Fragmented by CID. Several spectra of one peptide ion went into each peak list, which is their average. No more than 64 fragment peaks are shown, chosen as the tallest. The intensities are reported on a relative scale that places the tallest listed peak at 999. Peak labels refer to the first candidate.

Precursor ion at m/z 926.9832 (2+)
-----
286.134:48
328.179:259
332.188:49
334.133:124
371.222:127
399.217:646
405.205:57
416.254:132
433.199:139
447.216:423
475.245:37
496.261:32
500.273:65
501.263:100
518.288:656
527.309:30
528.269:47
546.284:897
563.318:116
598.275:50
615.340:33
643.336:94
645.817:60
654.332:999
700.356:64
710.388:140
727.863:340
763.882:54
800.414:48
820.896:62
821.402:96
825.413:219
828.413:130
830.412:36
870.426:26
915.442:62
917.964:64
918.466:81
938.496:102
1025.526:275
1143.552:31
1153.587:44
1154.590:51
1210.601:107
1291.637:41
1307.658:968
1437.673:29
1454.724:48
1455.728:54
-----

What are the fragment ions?
416.254: y4+; 563.318: y5+ +F; 710.388: y6+ +F; 825.413: y7+ +D; 938.496: y8+ +I; 1025.526: y9+ +S; 1153.587: y10+ +Q; 1210.601: y11+ +G; 1307.658: y12+ +P; 654.332: y12++; 1454.724: y13+ +F; 727.863: y13++; 820.896: y15++ +DA; 870.426: y16++ +V; 328.179: b3+ +LVD; 399.217: b4+ +A; 546.284: b5+ +F; 643.336: b6+ +P; 700.356: b7+ +G; 828.413: b8+ +Q; 915.442: b9+ +S; 1143.552: b11+ +ID; 1437.673: b13+ +FF; 645.817: y12-NH3++; 528.269: b5-H2O+; 371.222: a4+; 518.288: a5+; 615.340: a6+; 800.414: a8+; 917.964: parent-H2O++; 918.466: parent-NH3++; 286.134: internal VDA; 334.133: internal DAF; 433.199: internal VDAF; 598.275: internal PGQSID; 821.402: y15++ 13C; 1154.590: y10+ 13C; 1455.728: y13+ 13C

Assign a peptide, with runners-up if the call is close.
#1 LVDAFPGQSIDFFGALR, very high, 99%